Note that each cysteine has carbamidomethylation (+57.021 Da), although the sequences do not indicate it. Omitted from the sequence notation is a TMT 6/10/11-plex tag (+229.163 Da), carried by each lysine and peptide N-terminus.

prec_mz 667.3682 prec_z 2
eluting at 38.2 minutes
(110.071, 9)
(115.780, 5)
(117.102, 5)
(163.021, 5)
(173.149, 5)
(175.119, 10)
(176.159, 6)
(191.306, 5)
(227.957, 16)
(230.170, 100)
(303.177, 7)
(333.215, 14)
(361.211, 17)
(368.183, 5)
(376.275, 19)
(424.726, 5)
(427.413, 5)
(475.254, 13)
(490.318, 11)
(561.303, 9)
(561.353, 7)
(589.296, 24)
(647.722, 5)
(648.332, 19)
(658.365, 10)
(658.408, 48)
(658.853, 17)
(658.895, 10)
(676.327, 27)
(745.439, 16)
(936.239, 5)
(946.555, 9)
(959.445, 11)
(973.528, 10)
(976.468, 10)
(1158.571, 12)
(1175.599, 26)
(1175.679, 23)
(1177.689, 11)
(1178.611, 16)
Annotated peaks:
intact tag	230.170
y4	658.408
b4	676.327
b3	589.296
y1	376.275
a4	648.332
b1	361.211
parent-NH3²⁺	658.853
y5	745.439
a1	333.215
b2	475.254
y2	490.318
y7	973.528
parent-H2O²⁺	658.365
a3	561.303
y3	561.353
Best match: MNNSPANK, 0.99
Chemical formula: C50[13C]8H98N14[15N]2O17S
Calculated mass: 1332.7226 Da
Precursor mass error: -0.5 ppm
Precursor neutral mass: 1332.722 Da

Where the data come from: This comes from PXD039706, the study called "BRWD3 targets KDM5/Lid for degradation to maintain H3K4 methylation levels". Sample origin: Drosophila melanogaster. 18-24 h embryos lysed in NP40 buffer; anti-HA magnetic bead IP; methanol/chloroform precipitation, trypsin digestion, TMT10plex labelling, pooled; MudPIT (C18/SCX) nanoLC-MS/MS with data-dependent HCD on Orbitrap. Sample conditions: material: embryos; time: 18-24 h after egg laying; extract: anti-HA immunoprecipitation; mixed conditions: BRWD3-HA IP and Oregon-R control IP, 3 replicates each. The digestion used trypsin. The mass spectrometer used was Orbitrap Fusion, with HCD as the fragmentation method.